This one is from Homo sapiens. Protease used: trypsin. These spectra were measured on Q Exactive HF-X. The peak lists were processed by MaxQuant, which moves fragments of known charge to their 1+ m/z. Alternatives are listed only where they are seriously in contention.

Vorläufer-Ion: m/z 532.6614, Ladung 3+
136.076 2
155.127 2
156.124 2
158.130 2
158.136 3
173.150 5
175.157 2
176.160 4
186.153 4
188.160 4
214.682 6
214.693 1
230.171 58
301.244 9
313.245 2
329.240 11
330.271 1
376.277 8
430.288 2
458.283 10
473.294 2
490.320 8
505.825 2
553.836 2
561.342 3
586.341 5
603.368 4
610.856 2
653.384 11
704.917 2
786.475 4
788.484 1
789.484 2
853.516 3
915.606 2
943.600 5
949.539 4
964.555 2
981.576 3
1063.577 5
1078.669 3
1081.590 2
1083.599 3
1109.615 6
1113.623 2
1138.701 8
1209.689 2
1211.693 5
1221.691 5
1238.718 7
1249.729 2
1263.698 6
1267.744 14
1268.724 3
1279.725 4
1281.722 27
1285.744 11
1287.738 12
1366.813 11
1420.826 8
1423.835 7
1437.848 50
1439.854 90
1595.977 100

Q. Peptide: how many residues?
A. Number of residues: 7.

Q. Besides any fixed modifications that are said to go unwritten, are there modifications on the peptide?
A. Reportable modification: yes; a TMT 6/10/11-plex tag on the N-terminus, a TMT 6/10/11-plex tag on K4 and a TMT 6/10/11-plex tag on K7.

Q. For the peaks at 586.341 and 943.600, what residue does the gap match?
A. Observed 357.259, residue mass 357.258, matched to lysine (K) with a TMT 6/10/11-plex tag.

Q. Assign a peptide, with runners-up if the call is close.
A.
1) [TMT6plex]-VEQK[TMT6plex]YNK[TMT6plex] | 99%

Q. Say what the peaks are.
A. 376.277 y1; 490.320 y2; 653.384 y3; 505.825 y4²⁺; 1138.701 y5; 1267.744 y6; 329.240 b1; 458.283 b2; 586.341 b3; 943.600 b4; 553.836 b5²⁺; 610.856 b6²⁺; 473.294 y2-NH3; 561.342 y5-NH3²⁺; 1249.729 y6-H2O; 301.244 a1; 430.288 a2; 915.606 a4; 1595.977 precursor; 136.076 immonium Y; 230.171 cleaved tag

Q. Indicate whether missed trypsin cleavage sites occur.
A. n = 1; after K4.

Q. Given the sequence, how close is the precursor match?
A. The m/z calculates to 532.6623, so the error is -1.7 ppm.

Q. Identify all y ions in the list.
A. y1, y2, y3, y4, y5 and y6.

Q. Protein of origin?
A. Protein SET (SET, Q01105), residues 69 to 75 (other genes whose proteins hold it: 1).